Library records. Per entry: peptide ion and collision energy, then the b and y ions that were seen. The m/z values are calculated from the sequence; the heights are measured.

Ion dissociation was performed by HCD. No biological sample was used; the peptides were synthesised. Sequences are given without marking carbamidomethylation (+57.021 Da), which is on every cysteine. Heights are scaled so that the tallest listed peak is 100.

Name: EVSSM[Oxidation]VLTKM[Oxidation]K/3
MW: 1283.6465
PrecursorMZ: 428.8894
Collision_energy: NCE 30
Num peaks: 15
147.1128 17 y1
229.1183 6 b2
262.1490 2 y4^2
294.1482 19 y2
318.6911 5 y5^2
368.2253 7 y6^2
422.2432 12 y3
441.7430 32 y7^2
485.2590 55 y8^2
523.2908 32 y4
528.7750 100 y9^2
578.3093 5 y10^2
636.3749 37 y5
735.4433 25 y6
882.4787 4 y7

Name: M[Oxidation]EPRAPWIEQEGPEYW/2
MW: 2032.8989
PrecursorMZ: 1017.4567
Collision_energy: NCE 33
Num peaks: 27
205.0972 44 y1
277.0853 16 b2
368.1605 100 y2
497.2031 2 y3
499.2498 8 b8^2
530.2391 23 b4
563.7711 10 b9^2
594.2559 31 y4
601.2762 31 b5
627.8004 6 b10^2
651.2773 17 y5
692.3217 8 b11^2
698.3290 6 b6
720.8325 8 b12^2
769.3588 3 b13^2
780.3199 3 y6
833.8801 3 b14^2
884.4083 33 b7
908.3785 2 y7
997.4924 61 b8
1126.5350 50 b9
1254.5936 29 b10
1383.6361 42 b11
1433.6372 1 y11
1440.6576 40 b12
1666.7529 10 b14
1757.8282 8 y14

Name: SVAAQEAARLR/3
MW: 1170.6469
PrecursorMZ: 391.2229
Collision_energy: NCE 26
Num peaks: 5
187.1077 7 b2
422.2434 3 y7^2
457.7620 10 y8^2
493.2805 100 y9^2
542.8147 2 y10^2

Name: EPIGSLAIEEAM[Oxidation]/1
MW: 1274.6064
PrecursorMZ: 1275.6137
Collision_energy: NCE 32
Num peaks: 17
166.0532 27 y1
227.1026 3 b2
237.0903 32 y2
340.1867 8 b3
366.1329 10 y3
397.2082 8 b4
484.2402 13 b5
495.1755 14 y4
597.3243 40 b6
608.2596 17 y5
668.3614 100 b7
679.2967 11 y6
781.4454 44 b8
792.3808 6 y7
910.4880 32 b9
1039.5306 19 b10
1110.5677 8 b11

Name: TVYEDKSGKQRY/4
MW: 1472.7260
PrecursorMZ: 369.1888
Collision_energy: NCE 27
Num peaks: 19
201.1234 9 b2
297.6715 1 y4^2
326.1823 2 y5^2
327.8419 4 y8^3
338.1823 3 y2
369.6983 11 y6^2
370.8561 5 y9^3
425.2106 55 y10^3
433.7458 23 y7^2
458.2334 5 y11^3
466.2408 18 y3
491.2592 56 y8^2
555.7805 100 y9^2
594.3358 3 y4
637.3122 51 y10^2
651.3573 12 y5
738.3893 24 y6
866.4843 2 y7
981.5112 2 y8